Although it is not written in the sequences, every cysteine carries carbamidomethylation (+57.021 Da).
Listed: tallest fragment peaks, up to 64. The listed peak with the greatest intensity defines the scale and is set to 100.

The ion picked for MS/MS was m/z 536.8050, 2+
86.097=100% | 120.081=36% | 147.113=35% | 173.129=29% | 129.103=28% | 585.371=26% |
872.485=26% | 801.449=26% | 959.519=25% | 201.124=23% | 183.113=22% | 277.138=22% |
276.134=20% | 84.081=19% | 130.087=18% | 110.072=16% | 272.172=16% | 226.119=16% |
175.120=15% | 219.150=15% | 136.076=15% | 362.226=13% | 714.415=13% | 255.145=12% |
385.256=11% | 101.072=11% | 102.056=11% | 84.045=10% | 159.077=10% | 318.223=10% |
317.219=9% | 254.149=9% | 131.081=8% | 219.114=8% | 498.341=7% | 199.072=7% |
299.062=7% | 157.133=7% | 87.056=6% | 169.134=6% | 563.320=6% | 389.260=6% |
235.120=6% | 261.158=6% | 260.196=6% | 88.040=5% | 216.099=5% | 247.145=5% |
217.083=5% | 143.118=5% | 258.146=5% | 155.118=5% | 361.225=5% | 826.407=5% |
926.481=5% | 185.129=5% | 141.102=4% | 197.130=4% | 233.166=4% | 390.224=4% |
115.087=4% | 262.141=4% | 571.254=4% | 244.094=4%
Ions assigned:
- 84.045: Imm-E-18
- 86.097: Imm-L/I
- 102.056: Imm-E
- 131.081: internal-SA-28
- 159.077: internal-SA
- 173.129: a2
- 175.120: y1
- 183.113: b2-18
- 199.072: internal-SE-18
- 201.124: b2
- 217.083: internal-SE
- 254.149: b3-18
- 255.145: y2-17
- 272.172: y2
- 385.256: y3
- 498.341: y4
- 585.371: y5
- 714.415: y6
- 872.485: y8
- 959.519: y9
Proposed sequence: LSASESILPR [99%]
Modified residues: none | Molecular formula: C46H81N13O16 | Monoisotopic mass: 1071.5924 Da | Precursor mass error: +2.8 ppm | Bond coverage: 8 of 9 | Protein: BIG2 domain-containing protein (npp-12, P91495) | Location: 1385-1394 | Taxon: Caenorhabditis elegans | Order not shown by the fragments: A3-S4

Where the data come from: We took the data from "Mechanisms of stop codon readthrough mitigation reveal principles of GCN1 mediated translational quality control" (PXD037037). The study covers Caenorhabditis elegans and Homo sapiens. Digested with trypsin. The peptide ions were fragmented by HCD; the mass spectrometer was Q Exactive HF.